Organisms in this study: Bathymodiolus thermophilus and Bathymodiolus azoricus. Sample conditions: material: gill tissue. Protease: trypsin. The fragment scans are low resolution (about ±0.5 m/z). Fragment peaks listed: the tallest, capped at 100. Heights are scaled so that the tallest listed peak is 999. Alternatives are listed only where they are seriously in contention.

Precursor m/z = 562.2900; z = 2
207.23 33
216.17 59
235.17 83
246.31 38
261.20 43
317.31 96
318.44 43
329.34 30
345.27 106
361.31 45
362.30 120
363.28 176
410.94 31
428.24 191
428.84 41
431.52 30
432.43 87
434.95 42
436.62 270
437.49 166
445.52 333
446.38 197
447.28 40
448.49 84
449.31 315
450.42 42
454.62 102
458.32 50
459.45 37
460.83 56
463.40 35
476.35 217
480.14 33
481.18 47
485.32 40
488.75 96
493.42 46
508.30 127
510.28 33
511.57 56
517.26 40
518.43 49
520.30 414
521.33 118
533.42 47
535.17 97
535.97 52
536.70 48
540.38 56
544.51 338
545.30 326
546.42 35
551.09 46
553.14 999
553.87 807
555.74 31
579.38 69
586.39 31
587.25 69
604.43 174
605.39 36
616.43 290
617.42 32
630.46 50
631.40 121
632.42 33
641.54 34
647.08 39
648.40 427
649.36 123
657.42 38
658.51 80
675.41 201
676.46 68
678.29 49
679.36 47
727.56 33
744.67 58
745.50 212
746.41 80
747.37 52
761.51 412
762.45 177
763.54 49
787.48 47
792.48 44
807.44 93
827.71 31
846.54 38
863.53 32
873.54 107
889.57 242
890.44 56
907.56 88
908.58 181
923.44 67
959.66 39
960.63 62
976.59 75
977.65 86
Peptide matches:
1. FSQLQASTNK - 0.99
Modifications: none | Calculated mass: 1122.5669 Da | Precursor error: -1.3 ppm | Intensity explained: 49% | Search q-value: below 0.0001 | Order not fixed by the main ion series: none
Peak identities: 207.23: a2, 235.17: b2, 261.20: y2, 345.27: b3-H2O or y3-NH3, 362.30: y3, 363.28: b3, 445.52: y8++, 449.31: y4, 450.42: y4 iso1, 458.32: b4-H2O, 476.35: b4, 488.75: y9++, 520.30: y5, 521.33: y5 iso1, 553.14: precursor-H2O++, 586.39: b5-H2O, 604.43: b5, 605.39: b5 iso1, 630.46: y6-H2O, 631.40: y6-NH3, 632.42: y6-NH3 iso1, 648.40: y6, 649.36: y6 iso1, 657.42: b6-H2O, 675.41: b6, 676.46: b6 iso1, 745.50: b7-NH3, 746.41: b7-NH3 iso1, 761.51: y7, 846.54: b8-NH3, 863.53: b8, 889.57: y8, 890.44: y8 iso1, 976.59: y9, 977.65: b9